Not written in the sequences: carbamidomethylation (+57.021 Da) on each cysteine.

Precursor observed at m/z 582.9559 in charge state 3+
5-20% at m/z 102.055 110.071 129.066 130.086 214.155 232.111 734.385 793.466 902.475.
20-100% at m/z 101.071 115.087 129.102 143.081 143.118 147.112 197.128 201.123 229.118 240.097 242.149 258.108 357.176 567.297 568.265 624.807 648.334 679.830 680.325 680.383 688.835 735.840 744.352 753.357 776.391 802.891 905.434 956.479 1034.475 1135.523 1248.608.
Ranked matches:
  AAVEQLTEEQKN(-17.03)EFK (confidence 70%)
Neutral mass: 1745.846 Da
Peak annotations: 147.112 y1, 648.334 y5, 776.391 y6, 905.434 y7, 1034.475 y8, 1135.523 y9, 568.265 y9^2, 1248.608 y10, 624.807 y10^2, 688.835 y11^2, 753.357 y12^2, 802.891 y13^2, 143.081 b2, 242.149 b3, 129.102 y1-H2O, 130.086 y1-NH3, 679.830 y11-H2O^2, 680.325 y11-NH3^2, 744.352 y12-H2O^2, 115.087 a2, 214.155 a3, 201.123 int(VE-CO), 229.118 int(VE), 240.097 int(EQ-H2O), 258.108 int(EQ), 357.176 int(VEQ), 101.071 Q immonium, 102.055 E immonium

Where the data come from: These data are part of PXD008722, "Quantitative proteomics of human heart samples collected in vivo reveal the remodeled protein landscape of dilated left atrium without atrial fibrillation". This one is from Homo sapiens. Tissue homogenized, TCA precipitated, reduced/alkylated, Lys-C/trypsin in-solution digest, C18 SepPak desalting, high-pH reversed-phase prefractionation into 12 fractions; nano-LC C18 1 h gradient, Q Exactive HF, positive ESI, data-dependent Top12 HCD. Recorded for this sample: material: right atrium biopsy; clinical group: mitral valve regurgitation; fraction: 2. The enzyme used for digestion was trypsin. Ion dissociation was performed by HCD.